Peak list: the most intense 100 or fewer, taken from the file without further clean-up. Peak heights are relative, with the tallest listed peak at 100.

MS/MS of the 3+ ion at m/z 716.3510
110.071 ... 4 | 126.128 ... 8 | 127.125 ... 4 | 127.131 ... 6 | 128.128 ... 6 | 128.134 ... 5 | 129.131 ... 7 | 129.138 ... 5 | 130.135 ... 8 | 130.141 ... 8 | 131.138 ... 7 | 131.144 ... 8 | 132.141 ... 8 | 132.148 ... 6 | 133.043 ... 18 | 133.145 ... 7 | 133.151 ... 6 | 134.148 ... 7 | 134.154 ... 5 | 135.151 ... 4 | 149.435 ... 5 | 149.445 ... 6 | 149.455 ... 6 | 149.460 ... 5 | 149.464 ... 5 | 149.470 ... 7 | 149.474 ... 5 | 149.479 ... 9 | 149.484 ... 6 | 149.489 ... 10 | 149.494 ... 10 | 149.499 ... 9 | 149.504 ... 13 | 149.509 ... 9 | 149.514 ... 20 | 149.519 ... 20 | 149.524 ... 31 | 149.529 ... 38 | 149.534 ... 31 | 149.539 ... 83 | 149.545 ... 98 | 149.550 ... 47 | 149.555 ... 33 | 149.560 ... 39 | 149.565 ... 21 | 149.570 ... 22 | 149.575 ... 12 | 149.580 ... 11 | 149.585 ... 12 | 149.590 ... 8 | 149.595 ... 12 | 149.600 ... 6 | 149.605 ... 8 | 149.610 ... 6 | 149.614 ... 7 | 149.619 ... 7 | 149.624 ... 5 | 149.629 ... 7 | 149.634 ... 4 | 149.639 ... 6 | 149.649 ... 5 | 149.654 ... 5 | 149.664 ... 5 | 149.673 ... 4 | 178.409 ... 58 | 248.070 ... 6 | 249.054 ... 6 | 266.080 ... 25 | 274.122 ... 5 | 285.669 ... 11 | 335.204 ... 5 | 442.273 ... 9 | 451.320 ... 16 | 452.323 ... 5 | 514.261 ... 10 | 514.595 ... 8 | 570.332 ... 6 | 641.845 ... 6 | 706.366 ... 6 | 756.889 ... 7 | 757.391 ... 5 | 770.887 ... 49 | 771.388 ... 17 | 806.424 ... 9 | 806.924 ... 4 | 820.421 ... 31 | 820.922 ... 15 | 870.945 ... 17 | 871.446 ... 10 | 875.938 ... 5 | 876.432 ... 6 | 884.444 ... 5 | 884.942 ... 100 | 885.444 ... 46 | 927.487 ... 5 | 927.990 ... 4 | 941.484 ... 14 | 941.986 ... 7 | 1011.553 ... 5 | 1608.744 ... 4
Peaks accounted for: 110.071 immonium H, 126.128 tag reporter, 127.125 tag reporter, 127.131 tag reporter, 128.128 tag reporter, 128.134 tag reporter, 129.131 tag reporter, 129.138 tag reporter, 130.135 tag reporter, 130.141 tag reporter, 131.138 tag reporter, 131.144 tag reporter, 132.141 tag reporter, 132.148 tag reporter, 133.043 immonium C(cam), 133.145 tag reporter, 133.151 tag reporter, 134.148 tag reporter, 134.154 tag reporter, 135.151 tag reporter, 248.070 y2-H2O, 266.080 y2, 285.669 b2++, 335.204 b3++, 442.273 b1, 570.332 b2, 641.845 b8++, 706.366 b9++, 770.887 b10++, 771.388 b10++ isotope, 820.421 b11++, 820.922 b11++ isotope, 875.938 b12-H2O++, 876.432 b12-NH3++, 884.942 b12++, 885.444 b12++ isotope, 941.484 b13++, 941.986 b13++ isotope, 1011.553 b6
Hits: {"[TMTpro]-HQVLNDRDEEVELC[Carbamidomethyl]S": "99%"}
Modifications: a TMTpro tag on the N-terminus and carbamidomethylation on C14; Chemical formula: C82[13C]7H144N24[15N]2O33S; Cleavages seen: 10 of 14; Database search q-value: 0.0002; From protein: Clustered mitochondria protein homolog (CLUH, O75153); Termini: one end was not made by the enzyme

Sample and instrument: Sample from Homo sapiens. Experimental condition: strain: HCT116; material: cell lysate; extract: soluble fraction after 48-58 °C heat gradient; multiplexed treatments: water control, O-acetyl-ADP-ribose, ADP-ribose, nicotinamide, NAD, AMP (1 mM each). Protein cleavage by trypsin. Run on Orbitrap Fusion Lumos, fragmented with HCD.